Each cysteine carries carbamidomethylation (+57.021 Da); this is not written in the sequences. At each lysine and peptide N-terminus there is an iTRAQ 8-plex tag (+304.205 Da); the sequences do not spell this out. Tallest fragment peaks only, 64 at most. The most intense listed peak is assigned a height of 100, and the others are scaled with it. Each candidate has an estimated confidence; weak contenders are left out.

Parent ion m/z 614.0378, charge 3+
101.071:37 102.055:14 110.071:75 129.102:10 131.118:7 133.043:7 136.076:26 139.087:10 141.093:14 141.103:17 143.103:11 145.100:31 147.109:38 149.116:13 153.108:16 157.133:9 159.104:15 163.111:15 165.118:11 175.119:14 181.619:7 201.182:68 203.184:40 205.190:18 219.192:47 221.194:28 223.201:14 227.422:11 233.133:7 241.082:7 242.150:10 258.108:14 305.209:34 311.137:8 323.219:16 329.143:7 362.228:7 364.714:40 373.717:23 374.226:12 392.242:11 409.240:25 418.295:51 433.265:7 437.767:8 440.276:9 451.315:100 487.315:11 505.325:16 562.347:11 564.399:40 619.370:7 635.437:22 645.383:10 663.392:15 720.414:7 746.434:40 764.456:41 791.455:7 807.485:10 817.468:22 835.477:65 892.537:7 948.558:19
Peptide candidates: {"ISGTTALQEALK": "high"}
Mods: only the fixed ones
Molecular formula: C67[13C]14H142N20[15N]2O25
Theoretical neutral mass: 1839.0927 Da
Matched intensity: 40%
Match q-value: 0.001
Stretches of unproven order: T5-A6, Q8-E9
What each peak is:
101.07	imm(Q)
102.06	imm(E)
305.21	tag ion
329.14	internal-QEA
374.23	y4-NH3 2+
418.30	b1
437.77	y5-H2O 2+
451.32	y1
487.32	b2-H2O
505.33	b2
562.35	b3
564.40	y2
635.44	y3
645.38	b4-H2O
663.39	b4
746.43	b5-H2O
807.49	a6
817.47	b6-H2O
835.48	b6
892.54	y5
948.56	b7

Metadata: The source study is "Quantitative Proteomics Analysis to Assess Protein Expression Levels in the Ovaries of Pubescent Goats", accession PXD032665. Sample organism: Capra hircus. Sample conditions: strain: Anhui white goat; material: ovary; itraq mix: prepubertal and pubertal ovaries. Peptides were produced with trypsin as the protease. Note that the instrument was Q Exactive HF.